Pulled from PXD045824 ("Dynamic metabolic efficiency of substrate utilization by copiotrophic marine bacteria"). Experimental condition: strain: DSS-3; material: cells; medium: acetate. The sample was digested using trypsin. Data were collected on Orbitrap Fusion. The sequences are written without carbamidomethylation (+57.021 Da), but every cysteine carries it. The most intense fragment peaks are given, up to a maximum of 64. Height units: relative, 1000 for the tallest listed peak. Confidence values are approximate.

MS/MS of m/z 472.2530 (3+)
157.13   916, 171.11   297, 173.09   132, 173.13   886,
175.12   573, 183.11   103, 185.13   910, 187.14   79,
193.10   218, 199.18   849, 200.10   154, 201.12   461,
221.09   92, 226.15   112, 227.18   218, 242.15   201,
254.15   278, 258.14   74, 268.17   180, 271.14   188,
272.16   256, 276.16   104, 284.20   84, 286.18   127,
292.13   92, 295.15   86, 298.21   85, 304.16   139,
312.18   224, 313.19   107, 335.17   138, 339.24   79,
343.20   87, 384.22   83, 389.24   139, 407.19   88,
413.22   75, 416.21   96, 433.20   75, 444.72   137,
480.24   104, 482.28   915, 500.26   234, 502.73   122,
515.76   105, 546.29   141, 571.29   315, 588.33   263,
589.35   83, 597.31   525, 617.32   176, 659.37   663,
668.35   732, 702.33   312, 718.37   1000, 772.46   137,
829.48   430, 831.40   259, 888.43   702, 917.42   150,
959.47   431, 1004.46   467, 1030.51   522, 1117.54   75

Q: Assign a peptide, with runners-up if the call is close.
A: IATVAAGYADGLHR
Confidence: 0.99

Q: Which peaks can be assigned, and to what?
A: 175.12 = y1; 312.18 = y2; 482.28 = y4; 597.31 = y5; 668.35 = y6; 416.21 = y7 2+; 888.43 = y8; 444.72 = y8 2+; 959.47 = y9; 480.24 = y9 2+; 1030.51 = y10; 515.76 = y10 2+; 185.13 = b2; 286.18 = b3; 295.15 = y2-NH3; 268.17 = b3-H2O; 157.13 = a2; 171.11 = int VA; 173.09 = int AT; 173.13 = int TV-CO; 183.11 = int TV-H2O; 193.10 = int GY-CO; 200.10 = int AAG; 201.12 = int TV; 221.09 = int GY; 242.15 = int VAA; 254.15 = int ATV-H2O; 272.16 = int ATV; 292.13 = int AGY; 343.20 = int ATVA
Apparently also in the isolation window: LITALEER/2 at m/z 472.77, with 227.18 = b2; 304.16 = y2; 433.20 = y3; 546.29 = y4; 617.32 = y5; 718.37 = y6